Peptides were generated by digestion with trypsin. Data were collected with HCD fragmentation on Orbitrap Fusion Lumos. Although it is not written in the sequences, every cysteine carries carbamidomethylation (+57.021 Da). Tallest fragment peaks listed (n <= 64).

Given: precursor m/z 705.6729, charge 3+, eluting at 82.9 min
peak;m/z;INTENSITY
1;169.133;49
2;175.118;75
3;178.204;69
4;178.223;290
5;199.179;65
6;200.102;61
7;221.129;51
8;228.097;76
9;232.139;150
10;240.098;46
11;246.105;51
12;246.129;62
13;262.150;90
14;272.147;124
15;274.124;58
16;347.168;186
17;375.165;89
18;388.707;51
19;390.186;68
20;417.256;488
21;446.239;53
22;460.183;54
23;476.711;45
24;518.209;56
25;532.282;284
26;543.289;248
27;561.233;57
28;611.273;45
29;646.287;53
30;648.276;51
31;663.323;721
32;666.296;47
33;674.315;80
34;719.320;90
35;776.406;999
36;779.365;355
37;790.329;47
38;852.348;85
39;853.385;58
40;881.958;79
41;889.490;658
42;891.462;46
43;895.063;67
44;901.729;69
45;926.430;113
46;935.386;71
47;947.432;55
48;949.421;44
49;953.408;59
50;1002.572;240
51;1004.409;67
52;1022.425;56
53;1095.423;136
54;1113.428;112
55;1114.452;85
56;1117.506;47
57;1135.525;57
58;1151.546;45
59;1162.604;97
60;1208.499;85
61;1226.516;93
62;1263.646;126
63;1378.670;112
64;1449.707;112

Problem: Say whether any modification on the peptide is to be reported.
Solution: Yes. To be listed: a diglycine remnant of ubiquitin on K16.

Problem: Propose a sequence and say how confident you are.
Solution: SGTFCLADTCLLLMDK[+114.0429]R
Est. probability: 99%

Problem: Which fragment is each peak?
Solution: y1 175.118; b3-H2O 228.097; b3 246.105; int. CL 274.124; b4-H2O 375.165; y5 2+ 388.707; y2 417.256; int. CLAD 460.183; y3 532.282; b6-H2O 648.276; y4 663.323; b6 666.296; b7-H2O 719.320; y5 776.406; b8 852.348; y6 889.490; b9-H2O 935.386; b9 953.408; y7 1002.572; b10-H2O 1095.423; b10 1113.428; y8 1162.604; b11-H2O 1208.499; b11 1226.516; y9 1263.646; y10 1378.670; y11 1449.707